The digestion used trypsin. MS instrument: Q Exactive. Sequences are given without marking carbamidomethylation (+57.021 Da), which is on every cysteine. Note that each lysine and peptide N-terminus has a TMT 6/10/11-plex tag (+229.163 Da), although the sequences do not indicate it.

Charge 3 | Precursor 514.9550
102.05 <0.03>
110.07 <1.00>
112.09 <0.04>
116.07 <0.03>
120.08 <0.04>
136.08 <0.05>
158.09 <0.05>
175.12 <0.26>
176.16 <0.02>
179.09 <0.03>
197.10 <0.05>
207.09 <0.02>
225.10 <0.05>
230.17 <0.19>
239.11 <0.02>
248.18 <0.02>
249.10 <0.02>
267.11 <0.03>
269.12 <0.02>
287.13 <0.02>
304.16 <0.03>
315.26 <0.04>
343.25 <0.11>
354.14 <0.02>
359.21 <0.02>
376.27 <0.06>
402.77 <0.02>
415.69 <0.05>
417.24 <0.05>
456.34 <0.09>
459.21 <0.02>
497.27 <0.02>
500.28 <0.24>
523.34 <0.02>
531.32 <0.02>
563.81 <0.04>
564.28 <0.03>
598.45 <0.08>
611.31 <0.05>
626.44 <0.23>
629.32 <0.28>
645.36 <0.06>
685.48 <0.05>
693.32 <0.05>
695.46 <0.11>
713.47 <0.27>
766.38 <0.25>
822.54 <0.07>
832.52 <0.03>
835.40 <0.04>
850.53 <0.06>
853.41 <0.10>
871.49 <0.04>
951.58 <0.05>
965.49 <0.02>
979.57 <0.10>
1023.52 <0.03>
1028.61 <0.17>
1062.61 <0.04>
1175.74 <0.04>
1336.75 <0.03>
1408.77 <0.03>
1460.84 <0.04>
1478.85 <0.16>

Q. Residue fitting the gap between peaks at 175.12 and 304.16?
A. Gap 129.04: glutamate (E), residue mass 129.04.

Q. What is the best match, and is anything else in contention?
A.
- LLGLSHEM(+15.99)LER (99%)

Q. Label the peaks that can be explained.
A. 110.07 imm. H, 629.32 y5-CH4SO+, 713.47 b5+, 175.12 y1+, 766.38 y6-CH4SO+, 500.28 y4-CH4SO+, 626.44 b4+, 230.17 cleaved tag, 343.25 b1+, 695.46 b5-H2O+, 853.41 y7-CH4SO+, 979.57 b7+, 456.34 b2+, 598.45 a4+, 822.54 a6+, 850.53 b6+, 685.48 a5+, 693.32 y5+, 415.69 y6++, 225.10 internal SH, 197.10 internal SH-CO, 417.24 y3+, 951.58 a7+, 158.09 y1-NH3+, 1062.61 b8-CH4SO+, 112.09 imm. R-NH3, 563.81 b8++, 315.26 a1+, 832.52 b6-H2O+, 267.11 internal HE, 102.05 imm. E, 304.16 y2+, 564.28 y4+, 1023.52 y9-CH4SO+, 287.13 y2-NH3+, 239.11 internal HE-CO, 207.09 internal SH-H2O, 459.21 y7++, 354.14 internal SHE, 249.10 internal HE-H2O

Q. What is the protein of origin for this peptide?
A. Uncharacterized protein (NEMVEDRAFT_v1g91061, A7RRW9), residues 302 to 312.